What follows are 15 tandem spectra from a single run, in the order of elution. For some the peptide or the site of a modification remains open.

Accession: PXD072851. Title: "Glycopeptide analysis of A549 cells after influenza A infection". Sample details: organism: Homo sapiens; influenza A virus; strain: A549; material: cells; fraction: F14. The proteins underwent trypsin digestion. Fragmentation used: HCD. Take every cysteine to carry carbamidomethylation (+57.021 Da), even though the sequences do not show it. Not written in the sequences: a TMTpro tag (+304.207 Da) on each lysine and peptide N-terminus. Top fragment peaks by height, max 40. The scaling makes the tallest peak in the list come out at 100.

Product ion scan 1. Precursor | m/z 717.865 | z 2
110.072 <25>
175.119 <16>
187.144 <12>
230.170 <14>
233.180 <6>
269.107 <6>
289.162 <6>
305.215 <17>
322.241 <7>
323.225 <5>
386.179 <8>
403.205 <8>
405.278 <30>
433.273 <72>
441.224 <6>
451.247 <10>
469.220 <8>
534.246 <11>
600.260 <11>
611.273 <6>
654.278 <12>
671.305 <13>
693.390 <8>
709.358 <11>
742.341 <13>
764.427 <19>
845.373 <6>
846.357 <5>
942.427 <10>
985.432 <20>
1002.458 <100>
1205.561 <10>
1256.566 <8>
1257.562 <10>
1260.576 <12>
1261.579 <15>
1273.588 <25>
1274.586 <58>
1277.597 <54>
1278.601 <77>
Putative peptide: QPYAHMNGGR, probability 0.99
Fragment matches:
H immonium: 110.072
y1+: 175.119
internal HM: 269.107
y3+: 289.162
cleaved tag: 305.215
y4-NH3+: 386.179
y4+: 403.205
a1+: 405.278
b1+: 433.273
b5++: 451.247
internal PYAH: 469.220
y5+: 534.246
internal PYAHM: 600.260
y6-NH3+: 654.278
y6+: 671.305
b3+: 693.390
parent-NH3++: 709.358
y7+: 742.341
b4+: 764.427
y9-NH3+: 985.432
y9+: 1002.458

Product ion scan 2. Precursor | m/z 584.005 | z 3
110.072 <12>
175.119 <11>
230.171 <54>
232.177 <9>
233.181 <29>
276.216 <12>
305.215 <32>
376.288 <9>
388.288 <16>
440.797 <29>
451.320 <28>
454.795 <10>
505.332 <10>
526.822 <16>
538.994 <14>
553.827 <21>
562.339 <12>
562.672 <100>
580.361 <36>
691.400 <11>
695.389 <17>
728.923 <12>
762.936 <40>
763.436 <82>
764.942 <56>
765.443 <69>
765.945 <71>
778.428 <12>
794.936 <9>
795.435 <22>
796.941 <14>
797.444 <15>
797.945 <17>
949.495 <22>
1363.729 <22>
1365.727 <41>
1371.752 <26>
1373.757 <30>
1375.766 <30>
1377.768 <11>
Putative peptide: KGNM[Oxidation]DEK, probability 0.90
Fragment matches:
cleaved tag: 305.215
y1+: 451.320
b3++: 454.795
parent-CH4SO+++: 562.672
y2+: 580.361
y3+: 695.389
y4-CH4SO+: 778.428
y6-CH4SO+: 949.495

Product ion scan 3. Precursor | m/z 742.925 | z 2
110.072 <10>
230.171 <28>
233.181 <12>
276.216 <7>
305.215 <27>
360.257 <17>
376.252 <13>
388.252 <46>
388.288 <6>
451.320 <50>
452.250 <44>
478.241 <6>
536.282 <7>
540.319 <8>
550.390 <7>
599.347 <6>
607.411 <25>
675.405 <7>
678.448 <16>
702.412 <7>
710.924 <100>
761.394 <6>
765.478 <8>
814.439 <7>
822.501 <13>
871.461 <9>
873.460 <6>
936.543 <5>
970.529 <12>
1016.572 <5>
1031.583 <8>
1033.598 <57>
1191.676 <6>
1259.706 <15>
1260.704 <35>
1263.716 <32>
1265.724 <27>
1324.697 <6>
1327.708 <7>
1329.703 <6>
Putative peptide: M[Oxidation]PNGSAGVK, probability 0.99
Fragment matches:
cleaved tag: 305.215
y1+: 451.320
b1+: 452.250
y2+: 550.390
b3-CH4SO+: 599.347
y3+: 607.411
y4+: 678.448
parent-CH4SO++: 710.924
y5+: 765.478
b6-CH4SO+: 814.439
y6+: 822.501
b7-CH4SO+: 871.461
y7+: 936.543
b8-CH4SO+: 970.529
y8-NH3+: 1016.572
y8+: 1033.598

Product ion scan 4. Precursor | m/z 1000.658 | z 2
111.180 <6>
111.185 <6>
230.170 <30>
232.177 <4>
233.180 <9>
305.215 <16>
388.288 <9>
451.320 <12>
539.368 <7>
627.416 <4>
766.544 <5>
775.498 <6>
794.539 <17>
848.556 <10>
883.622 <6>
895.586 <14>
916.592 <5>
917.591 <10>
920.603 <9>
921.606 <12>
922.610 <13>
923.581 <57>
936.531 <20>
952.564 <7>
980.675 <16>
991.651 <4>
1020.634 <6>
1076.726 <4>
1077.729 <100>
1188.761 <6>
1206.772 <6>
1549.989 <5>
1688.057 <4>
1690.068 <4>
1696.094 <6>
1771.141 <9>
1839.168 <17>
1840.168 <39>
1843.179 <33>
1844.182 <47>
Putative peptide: GKEPPKK, probability 0.98
Fragment matches:
cleaved tag: 305.215
y1+: 451.320
y4++: 539.368
internal PPK: 627.416
a2+: 766.544
b6++: 775.498
b2+: 794.539
y2+: 883.622
a3+: 895.586
b3+: 923.581
y3+: 980.675
parent-H2O++: 991.651
b4+: 1020.634
y4+: 1077.729
y5-H2O+: 1188.761
y5+: 1206.772
b6+: 1549.989

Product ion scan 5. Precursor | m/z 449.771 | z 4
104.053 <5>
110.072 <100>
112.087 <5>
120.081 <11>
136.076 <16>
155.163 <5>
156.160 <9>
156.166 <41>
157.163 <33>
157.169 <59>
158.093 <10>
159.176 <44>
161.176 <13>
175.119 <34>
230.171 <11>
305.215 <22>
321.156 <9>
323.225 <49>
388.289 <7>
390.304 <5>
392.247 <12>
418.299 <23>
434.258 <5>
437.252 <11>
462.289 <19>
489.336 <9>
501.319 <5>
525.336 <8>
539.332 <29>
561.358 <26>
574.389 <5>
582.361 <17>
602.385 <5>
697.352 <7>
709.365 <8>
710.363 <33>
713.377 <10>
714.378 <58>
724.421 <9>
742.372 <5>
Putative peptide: unidentified

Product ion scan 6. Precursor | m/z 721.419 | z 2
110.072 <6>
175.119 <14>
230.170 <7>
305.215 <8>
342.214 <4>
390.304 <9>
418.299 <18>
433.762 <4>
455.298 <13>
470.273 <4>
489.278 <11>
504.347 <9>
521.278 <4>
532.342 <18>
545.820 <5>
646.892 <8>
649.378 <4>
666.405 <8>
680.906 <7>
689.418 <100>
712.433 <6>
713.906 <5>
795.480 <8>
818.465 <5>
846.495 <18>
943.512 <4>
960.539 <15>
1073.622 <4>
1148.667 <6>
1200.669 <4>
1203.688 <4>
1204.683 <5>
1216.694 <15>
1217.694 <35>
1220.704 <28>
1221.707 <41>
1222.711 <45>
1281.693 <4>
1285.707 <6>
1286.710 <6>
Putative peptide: LNPM[Oxidation]HQLLR, probability 0.99
Fragment matches:
H immonium: 110.072
y1+: 175.119
cleaved tag: 305.215
a1+: 390.304
b1+: 418.299
a2+: 504.347
b6++: 521.278
b2+: 532.342
y5-NH3+: 649.378
y5+: 666.405
parent-CH4SO++: 689.418
b4-CH4SO+: 712.433
y7-CH4SO+: 846.495
y8-CH4SO+: 960.539

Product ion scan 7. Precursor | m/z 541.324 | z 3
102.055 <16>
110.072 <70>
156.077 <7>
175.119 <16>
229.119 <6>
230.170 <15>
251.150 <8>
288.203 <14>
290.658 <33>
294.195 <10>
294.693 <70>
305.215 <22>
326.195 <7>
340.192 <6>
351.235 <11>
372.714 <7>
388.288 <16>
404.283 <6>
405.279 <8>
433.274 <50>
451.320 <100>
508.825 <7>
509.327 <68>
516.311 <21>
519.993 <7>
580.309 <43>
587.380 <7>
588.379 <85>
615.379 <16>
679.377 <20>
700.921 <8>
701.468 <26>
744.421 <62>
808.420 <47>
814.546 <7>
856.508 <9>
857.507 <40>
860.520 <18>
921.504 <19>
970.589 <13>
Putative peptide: QM[Oxidation]VEILHK, probability 0.99
Fragment matches:
E immonium: 102.055
H immonium: 110.072
internal VE: 229.119
internal LH: 251.150
y2++: 294.693
cleaved tag: 305.215
y3++: 351.235
a1+: 405.279
b1+: 433.274
y1+: 451.320
b2-CH4SO+: 516.311
parent-CH4SO+++: 519.993
b2+: 580.309
y2+: 588.379
b3-CH4SO+: 615.379
b3+: 679.377
y3+: 701.468
b4-CH4SO+: 744.421
b4+: 808.420
y4+: 814.546
b5-CH4SO+: 857.507
b5+: 921.504
b6-CH4SO+: 970.589

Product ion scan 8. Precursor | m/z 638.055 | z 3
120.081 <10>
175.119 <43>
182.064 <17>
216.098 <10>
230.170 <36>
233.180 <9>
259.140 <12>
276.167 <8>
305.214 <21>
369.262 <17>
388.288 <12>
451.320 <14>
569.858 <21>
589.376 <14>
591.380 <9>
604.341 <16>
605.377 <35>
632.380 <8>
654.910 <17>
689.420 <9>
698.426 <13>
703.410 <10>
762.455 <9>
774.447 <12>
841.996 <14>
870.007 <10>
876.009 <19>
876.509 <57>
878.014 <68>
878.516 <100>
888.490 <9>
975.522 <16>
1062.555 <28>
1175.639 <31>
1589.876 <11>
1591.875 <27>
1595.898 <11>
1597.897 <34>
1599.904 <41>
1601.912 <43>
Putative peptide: KLSSNAVSQITR, probability 0.99
Fragment matches:
y1+: 175.119
y2-NH3+: 259.140
y2+: 276.167
cleaved tag: 305.214
b1++: 369.262
b5++: 569.858
y5+: 604.341
b6++: 605.377
parent-NH3+++: 632.380
b7++: 654.910
b8-H2O++: 689.420
b8++: 698.426
y6+: 703.410
b9++: 762.455
y7+: 774.447
y8+: 888.490
y9+: 975.522
y10+: 1062.555
y11+: 1175.639

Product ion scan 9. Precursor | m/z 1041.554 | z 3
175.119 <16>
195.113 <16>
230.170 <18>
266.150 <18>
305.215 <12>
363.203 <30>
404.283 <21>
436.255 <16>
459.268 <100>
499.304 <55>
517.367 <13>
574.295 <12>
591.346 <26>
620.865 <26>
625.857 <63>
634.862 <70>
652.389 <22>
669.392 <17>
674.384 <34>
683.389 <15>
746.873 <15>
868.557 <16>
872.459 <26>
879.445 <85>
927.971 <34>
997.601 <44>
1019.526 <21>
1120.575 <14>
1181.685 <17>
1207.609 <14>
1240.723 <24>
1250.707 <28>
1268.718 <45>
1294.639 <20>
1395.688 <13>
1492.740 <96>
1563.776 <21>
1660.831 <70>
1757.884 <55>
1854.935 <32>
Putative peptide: MKEPSSPPPAPTSSTFGLQDGNLR, probability 0.99
Fragment matches:
y1+: 175.119
internal PP: 195.113
internal PPA: 266.150
cleaved tag: 305.215
internal PPPA: 363.203
b1+: 436.255
y4+: 459.268
b3++: 499.304
y5+: 574.295
b5++: 591.346
b6-H2O++: 625.857
b6++: 634.862
b7-H2O++: 674.384
b7++: 683.389
y14++: 746.873
b2+: 868.557
y8+: 872.459
y17++: 879.445
y18++: 927.971
b3+: 997.601
y9+: 1019.526
y10+: 1120.575
b5+: 1181.685
y11+: 1207.609
a6+: 1240.723
b6-H2O+: 1250.707
b6+: 1268.718
y12+: 1294.639
y13+: 1395.688
y14+: 1492.740
y15+: 1563.776
y16+: 1660.831
y17+: 1757.884
y18+: 1854.935

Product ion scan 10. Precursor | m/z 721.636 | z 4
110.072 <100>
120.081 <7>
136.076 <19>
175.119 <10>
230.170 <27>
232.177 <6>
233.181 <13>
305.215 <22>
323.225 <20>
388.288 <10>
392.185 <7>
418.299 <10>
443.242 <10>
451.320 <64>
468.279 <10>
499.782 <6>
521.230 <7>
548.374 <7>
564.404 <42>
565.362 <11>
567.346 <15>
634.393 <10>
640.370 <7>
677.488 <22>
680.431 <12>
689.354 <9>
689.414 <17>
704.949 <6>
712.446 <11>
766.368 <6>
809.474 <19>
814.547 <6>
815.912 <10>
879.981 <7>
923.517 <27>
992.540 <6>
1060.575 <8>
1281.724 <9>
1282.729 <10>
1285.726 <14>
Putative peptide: no peptide assigned

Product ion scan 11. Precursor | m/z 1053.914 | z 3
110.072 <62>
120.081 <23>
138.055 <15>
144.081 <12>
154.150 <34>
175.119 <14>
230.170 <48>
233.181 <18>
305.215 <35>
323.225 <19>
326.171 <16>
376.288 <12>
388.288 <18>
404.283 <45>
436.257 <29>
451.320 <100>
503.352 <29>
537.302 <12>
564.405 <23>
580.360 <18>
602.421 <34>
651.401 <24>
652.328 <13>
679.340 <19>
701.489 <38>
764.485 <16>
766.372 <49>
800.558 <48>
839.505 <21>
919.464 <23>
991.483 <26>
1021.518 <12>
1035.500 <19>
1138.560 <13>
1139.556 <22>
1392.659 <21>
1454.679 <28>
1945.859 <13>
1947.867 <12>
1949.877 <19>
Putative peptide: no confident match

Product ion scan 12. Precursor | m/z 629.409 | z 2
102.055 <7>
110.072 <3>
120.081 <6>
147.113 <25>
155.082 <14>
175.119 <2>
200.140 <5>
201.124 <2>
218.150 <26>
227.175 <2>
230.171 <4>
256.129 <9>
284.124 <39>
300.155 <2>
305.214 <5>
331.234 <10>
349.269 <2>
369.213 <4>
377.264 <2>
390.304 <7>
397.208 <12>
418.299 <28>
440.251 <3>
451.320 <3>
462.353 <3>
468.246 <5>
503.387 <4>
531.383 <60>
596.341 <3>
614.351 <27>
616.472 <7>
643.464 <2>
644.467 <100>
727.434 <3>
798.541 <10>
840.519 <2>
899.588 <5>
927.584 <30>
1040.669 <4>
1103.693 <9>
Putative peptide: LLIPRWR, probability 0.40
Fragment matches:
y1+: 175.119
internal LI: 227.175
cleaved tag: 305.214
a1+: 390.304
b1+: 418.299
a2+: 503.387
b2+: 531.383
y4-H2O+: 596.341
y4+: 614.351
a3+: 616.472
b3+: 644.467
y5+: 727.434
y6+: 840.519

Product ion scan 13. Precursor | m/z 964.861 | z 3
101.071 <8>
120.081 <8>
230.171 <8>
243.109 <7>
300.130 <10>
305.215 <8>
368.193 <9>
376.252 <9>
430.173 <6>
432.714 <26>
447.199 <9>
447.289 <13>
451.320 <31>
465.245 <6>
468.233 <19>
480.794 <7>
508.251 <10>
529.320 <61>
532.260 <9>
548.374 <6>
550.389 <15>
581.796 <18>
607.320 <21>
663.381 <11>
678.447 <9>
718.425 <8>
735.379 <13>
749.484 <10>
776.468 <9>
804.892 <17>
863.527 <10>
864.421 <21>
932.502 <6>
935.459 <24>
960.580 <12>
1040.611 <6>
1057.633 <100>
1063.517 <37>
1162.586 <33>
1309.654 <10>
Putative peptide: no confident match

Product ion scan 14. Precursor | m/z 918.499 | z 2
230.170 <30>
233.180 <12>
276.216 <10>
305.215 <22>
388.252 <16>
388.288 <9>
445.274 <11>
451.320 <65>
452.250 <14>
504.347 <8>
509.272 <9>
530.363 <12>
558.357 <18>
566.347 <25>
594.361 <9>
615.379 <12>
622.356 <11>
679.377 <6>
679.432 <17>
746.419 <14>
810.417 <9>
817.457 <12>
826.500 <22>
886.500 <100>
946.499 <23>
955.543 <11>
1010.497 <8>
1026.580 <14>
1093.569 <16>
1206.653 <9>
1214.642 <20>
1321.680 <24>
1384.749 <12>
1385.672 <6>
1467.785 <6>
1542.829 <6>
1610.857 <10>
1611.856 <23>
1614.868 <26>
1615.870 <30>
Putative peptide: M[Oxidation]GIGMAEFLDK, probability 0.99
Fragment matches:
cleaved tag: 305.215
b2-CH4SO+: 445.274
y1+: 451.320
b1+: 452.250
b2+: 509.272
b3-CH4SO+: 558.357
y2+: 566.347
a3+: 594.361
b4-CH4SO+: 615.379
b3+: 622.356
b4+: 679.377
y3+: 679.432
b5-CH4SO+: 746.419
b5+: 810.417
b6-CH4SO+: 817.457
y4+: 826.500
parent-CH4SO++: 886.500
b7-CH4SO+: 946.499
y5+: 955.543
b7+: 1010.497
y6+: 1026.580
b8-CH4SO+: 1093.569
b9-CH4SO+: 1206.653
y8+: 1214.642
b10-CH4SO+: 1321.680
y10+: 1384.749
b10+: 1385.672

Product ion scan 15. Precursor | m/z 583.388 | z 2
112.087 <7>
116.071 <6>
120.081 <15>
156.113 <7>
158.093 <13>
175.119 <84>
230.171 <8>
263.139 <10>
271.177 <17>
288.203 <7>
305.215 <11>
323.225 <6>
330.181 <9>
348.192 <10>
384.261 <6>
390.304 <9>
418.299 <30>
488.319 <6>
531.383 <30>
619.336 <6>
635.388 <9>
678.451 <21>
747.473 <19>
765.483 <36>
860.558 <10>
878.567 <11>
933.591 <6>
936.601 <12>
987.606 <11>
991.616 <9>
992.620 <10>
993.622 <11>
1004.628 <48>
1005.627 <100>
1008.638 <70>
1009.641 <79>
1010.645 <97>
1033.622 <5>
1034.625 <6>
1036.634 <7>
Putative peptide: LIFSLLR, probability 0.75 or ILFSILR, probability 0.20
Fragment matches under the best match:
R-NH3 immonium: 112.087
F immonium: 120.081
y1-NH3+: 158.093
y1+: 175.119
y2-NH3+: 271.177
y2+: 288.203
cleaved tag: 305.215
internal IFS-H2O: 330.181
internal IFS: 348.192
y3-NH3+: 384.261
a1+: 390.304
b1+: 418.299
y4+: 488.319
b2+: 531.383
y5+: 635.388
b3+: 678.451
b4-H2O+: 747.473
b4+: 765.483
b5-H2O+: 860.558
b5+: 878.567